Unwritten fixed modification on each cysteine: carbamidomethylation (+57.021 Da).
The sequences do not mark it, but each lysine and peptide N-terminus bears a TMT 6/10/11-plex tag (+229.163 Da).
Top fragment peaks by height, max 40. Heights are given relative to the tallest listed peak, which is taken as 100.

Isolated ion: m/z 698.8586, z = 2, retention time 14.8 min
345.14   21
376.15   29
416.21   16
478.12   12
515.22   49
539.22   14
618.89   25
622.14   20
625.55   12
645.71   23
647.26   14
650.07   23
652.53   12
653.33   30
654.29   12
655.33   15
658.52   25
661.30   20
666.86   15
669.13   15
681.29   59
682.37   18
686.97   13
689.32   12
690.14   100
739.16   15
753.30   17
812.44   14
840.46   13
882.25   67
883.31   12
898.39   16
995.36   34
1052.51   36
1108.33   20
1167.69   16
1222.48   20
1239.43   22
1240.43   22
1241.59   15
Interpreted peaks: b1 = 345.14, y4 = 515.22, b3 = 622.14, p-H2O++ = 690.14, b4 = 753.30, b5 = 882.25, b5 iso1 = 883.31, b6 = 995.36, y8 = 1052.51, b7 = 1108.33, b8 = 1222.48
Suggested sequence: DNYMEILNR
How sure: high
Formula: C57[13C]4H98N15[15N]O19S; Calculated mass: 1395.7019 Da; Precursor error: +0.5 ppm; Explained intensity: 42%; Backbone bonds with an ion: 7 of 8; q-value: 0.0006; Protein: Phospholipid-transporting ATPase IH (ATP11A, P98196); Precursor neutral mass: 1395.703 Da

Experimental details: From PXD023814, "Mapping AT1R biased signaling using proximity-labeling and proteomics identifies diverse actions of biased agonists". This sample is of Homo sapiens origin. Sample details: material: cells (streptavidin-enriched proximity-labeled proteins); genotype: doxycycline-inducible AT1R-APEX overexpression; extract: biotin-streptavidin enrichment; method: TMT multiplexed labeling, Orbitrap. Protease for the digest: trypsin. The data were collected using CID fragmentation. The fragment scans are low resolution (about ±0.5 m/z).